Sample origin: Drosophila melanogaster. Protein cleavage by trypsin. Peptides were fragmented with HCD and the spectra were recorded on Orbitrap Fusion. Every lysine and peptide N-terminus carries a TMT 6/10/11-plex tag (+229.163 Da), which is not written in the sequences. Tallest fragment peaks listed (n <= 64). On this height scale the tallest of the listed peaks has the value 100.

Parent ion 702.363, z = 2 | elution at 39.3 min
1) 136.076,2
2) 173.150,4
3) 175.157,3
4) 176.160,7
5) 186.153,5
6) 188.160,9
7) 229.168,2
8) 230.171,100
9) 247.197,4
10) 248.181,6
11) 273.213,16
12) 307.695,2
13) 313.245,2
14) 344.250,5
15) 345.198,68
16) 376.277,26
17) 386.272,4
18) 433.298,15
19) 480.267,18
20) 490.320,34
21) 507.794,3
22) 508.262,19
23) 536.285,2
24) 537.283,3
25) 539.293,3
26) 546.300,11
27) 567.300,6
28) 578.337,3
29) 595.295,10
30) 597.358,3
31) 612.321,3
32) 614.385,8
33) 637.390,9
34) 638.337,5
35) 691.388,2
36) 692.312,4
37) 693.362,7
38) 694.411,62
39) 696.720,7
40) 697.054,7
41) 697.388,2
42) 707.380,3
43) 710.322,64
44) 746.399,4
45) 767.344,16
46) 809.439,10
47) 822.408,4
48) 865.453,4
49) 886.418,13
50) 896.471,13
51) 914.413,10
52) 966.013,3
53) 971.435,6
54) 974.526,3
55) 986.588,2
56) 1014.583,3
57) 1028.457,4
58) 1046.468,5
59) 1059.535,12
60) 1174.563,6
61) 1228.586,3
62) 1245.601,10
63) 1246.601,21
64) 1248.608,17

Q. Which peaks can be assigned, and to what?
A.
y1: 376.277
y2: 433.298
y3: 490.320
y4: 637.390
y5: 694.411
y6: 809.439
y7: 896.471
y8: 1059.535
b1: 345.198
b2: 508.262
b3: 595.295
b4: 710.322
b5: 767.344
b6: 914.413
b7: 971.435
b8: 1028.457
b4-H2O: 692.312
a2: 480.267
a3: 567.300
a6: 886.418
precursor-H2O^2: 693.362
imm Y: 136.076
intact tag: 230.171

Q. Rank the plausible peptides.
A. DYSDGFGGK (0.99)

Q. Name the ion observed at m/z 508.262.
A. m/z 508.262 is labelled b2, which refers to the first 2 residues (DY), charge 1+.

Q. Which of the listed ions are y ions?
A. y1, y2, y3, y4, y5, y6, y7 and y8.

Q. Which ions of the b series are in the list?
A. b1, b2, b3, b4, b5, b6, b7 and b8.

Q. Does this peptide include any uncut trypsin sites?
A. Missed sites: 0.